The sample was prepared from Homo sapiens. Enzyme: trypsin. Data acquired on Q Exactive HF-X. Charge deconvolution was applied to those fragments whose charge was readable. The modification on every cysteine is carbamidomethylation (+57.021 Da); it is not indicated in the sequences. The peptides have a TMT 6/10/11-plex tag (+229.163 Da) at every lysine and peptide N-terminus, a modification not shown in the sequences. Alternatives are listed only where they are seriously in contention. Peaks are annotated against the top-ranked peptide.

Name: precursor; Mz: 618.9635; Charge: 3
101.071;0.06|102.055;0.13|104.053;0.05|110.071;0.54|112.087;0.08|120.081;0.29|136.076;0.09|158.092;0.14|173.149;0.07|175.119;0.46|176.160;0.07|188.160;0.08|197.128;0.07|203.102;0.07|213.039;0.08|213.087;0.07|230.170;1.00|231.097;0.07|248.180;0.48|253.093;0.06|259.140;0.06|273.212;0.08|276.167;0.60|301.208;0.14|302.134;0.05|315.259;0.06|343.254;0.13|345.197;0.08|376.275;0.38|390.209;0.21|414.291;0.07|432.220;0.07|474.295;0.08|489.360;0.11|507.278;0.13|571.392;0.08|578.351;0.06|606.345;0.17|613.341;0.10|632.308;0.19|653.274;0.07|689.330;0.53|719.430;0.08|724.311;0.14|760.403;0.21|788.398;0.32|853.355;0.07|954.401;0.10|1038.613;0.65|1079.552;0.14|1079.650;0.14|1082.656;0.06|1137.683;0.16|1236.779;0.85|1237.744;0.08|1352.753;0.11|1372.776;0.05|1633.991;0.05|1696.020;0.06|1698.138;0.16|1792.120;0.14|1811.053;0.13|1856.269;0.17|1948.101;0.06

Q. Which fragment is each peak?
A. 175.12 (y1 +R); 276.17 (y2 +T); 653.27 (y5 +MMD); 724.31 (y6 +A); 853.36 (y7 +E); 954.40 (y8 +T); 301.21 (b1 +A); 632.31 (b4 +SED); 689.33 (b5 +G); 788.40 (b6 +V); 158.09 (y1-NH3); 259.14 (y2-NH3); 273.21 (a1); 760.40 (a6); 302.13 (int TEA); 102.06 (imm. E); 104.05 (imm. M); 112.09 (imm. R-NH3); 230.17 (intact tag)

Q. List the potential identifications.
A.
  ASEDGVLTEAMMDTR [99%]

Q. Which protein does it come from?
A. ATPase family AAA domain-containing protein 3A (ATAD3A, Q9NVI7), residues 543 to 557.

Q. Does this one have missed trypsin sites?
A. Zero.